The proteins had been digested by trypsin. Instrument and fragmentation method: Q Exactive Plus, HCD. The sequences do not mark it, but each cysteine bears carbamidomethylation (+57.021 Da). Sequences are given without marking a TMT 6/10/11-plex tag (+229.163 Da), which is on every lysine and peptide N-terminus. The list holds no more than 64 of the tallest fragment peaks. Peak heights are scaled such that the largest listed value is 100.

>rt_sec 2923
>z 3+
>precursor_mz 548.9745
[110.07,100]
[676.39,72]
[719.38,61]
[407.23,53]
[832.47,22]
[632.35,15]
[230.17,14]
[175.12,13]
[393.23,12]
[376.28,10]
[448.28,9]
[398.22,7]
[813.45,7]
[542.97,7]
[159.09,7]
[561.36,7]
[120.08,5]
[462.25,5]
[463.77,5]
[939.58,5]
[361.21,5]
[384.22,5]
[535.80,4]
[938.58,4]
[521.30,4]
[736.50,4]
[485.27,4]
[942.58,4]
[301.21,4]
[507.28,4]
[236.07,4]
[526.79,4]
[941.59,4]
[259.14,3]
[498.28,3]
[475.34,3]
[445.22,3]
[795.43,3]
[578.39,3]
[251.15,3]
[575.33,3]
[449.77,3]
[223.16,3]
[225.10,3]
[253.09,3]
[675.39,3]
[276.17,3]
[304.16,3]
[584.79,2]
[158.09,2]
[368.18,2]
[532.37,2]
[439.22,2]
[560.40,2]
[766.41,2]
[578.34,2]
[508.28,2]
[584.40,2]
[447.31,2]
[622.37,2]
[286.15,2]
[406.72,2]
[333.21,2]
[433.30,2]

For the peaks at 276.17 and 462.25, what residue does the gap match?
The gap comes to 186.08. The residue that fits is tryptophan (W), residue mass 186.08.

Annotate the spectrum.
110.07 imm. H, 120.08 imm. F, 158.09 y1-NH3, 159.09 imm. W, 175.12 y1, 223.16 HL-CO internal, 225.10 DH-CO internal, 230.17 intact tag, 251.15 HL internal, 253.09 DH internal, 259.14 y2-NH3, 276.17 y2, 301.21 b1, 398.22 b5-H2O²⁺, 407.23 b5²⁺, 445.22 y3-NH3, 448.28 b2, 462.25 y3, 463.77 b6²⁺, 485.27 y8²⁺, 498.28 b7-H2O²⁺, 507.28 b7²⁺, 526.79 b8-H2O²⁺, 535.80 b8²⁺, 542.97 p-H2O³⁺, 561.36 b3, 575.33 y4, 632.35 y5, 676.39 b4, 719.38 y6, 795.43 b5-H2O, 813.45 b5, 832.47 y7

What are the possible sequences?
AFIDHLSGLWTR - 0.99

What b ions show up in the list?
b1, b2, b3, b4, b5, b6, b7 and b8.